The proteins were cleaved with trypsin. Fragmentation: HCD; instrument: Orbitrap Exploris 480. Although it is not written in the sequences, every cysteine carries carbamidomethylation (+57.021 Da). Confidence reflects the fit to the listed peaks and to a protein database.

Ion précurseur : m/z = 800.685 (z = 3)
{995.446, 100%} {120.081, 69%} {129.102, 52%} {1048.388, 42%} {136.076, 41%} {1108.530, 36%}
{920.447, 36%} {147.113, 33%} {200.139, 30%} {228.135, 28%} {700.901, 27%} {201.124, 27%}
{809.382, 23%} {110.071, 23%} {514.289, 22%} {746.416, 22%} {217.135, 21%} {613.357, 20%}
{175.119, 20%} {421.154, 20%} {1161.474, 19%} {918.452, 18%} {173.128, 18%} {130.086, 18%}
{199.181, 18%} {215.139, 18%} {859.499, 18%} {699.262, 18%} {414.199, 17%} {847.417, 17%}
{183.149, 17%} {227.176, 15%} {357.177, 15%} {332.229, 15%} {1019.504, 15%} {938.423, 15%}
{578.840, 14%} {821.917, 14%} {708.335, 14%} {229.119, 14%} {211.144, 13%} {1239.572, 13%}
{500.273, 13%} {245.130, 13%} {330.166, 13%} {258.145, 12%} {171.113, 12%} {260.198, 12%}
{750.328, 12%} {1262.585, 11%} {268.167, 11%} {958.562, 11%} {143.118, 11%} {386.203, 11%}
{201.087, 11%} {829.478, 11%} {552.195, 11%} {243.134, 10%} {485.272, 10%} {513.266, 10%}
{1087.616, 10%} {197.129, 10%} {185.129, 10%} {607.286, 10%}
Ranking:
- CPYMFFSDLMIGETTCDGKK: 99%
Calculated mass: 2399.0306 Da
Share of listed intensity explained: 43%
Bonds covered: 13 of 19
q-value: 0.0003
Peak annotations: 120.08 (imm F), 129.10 (y1-H2O), 130.09 (y1-NH3), 136.08 (imm Y), 147.11 (y1), 332.23 (y3), 421.15 (b3), 552.20 (b4), 607.29 (y5), 699.26 (b5), 708.34 (y6), 809.38 (y7), 938.42 (y8), 995.45 (y9), 1048.39 (b8), 1108.53 (y10), 1161.47 (b9), 1239.57 (y11)